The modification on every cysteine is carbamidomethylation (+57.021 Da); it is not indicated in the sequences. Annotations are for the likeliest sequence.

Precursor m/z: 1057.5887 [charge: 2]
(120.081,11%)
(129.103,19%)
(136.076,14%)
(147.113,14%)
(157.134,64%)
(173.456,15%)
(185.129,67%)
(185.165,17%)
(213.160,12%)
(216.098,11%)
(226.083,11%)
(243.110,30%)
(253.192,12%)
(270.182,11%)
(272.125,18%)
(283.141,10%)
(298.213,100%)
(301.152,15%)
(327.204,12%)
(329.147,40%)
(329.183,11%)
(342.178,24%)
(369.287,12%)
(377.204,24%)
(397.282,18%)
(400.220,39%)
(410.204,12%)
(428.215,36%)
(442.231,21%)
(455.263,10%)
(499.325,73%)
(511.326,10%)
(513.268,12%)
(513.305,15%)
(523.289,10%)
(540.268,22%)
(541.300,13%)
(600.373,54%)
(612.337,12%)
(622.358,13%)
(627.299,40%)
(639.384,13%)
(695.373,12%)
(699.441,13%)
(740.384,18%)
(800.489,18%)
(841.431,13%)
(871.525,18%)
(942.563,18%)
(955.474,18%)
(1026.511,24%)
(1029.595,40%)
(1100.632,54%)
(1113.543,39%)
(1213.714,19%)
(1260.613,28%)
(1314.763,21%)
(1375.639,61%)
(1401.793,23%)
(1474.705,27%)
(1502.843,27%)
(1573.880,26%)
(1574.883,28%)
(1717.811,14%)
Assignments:
147.113 → y1 +K
499.325 → y5
600.373 → y6 +T
699.441 → y7 +V
800.489 → y8 +T
871.525 → y9 +A
942.563 → y10 +A
1029.595 → y11 +S
1100.632 → y12 +A
1213.714 → y13 +L
1314.763 → y14 +T
1401.793 → y15 +S
1502.843 → y16 +T
1573.880 → y17 +A
272.125 → b3 +VGD
329.147 → b4 +G
428.215 → b5 +V
541.300 → b6 +I
612.337 → b7 +A
410.204 → b5-H2O
523.289 → b6-H2O
695.373 → b8-H2O
129.103 → a2
301.152 → a4
400.220 → a5
513.305 → a6
270.182 → GVI internal
1574.883 → y17 iso1
Ranking: {"VGDGVIATSTLASAATVTPALAK": 0.99}
Elemental formula: C92H160N24O32
Calculated monoisotopic mass: 2113.1630 Da
Mass error: -0.1 ppm
Matched intensity: 45%
Precursor neutral mass: 2113.163 Da

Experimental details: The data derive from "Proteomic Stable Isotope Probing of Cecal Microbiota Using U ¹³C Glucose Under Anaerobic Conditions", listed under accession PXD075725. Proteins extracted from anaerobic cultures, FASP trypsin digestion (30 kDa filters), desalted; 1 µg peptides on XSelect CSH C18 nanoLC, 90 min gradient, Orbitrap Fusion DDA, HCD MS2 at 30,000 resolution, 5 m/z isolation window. The sample: organism: mouse cecal microbiota; treatment: 100% U-13C glucose labelling; medium: deoxygenated M9 medium with 0.3 g/L sodium thioglycolate; setting: anaerobic incubation. The peptides come from proteins digested with trypsin. Fragmentation: HCD; instrument: Orbitrap Fusion Lumos.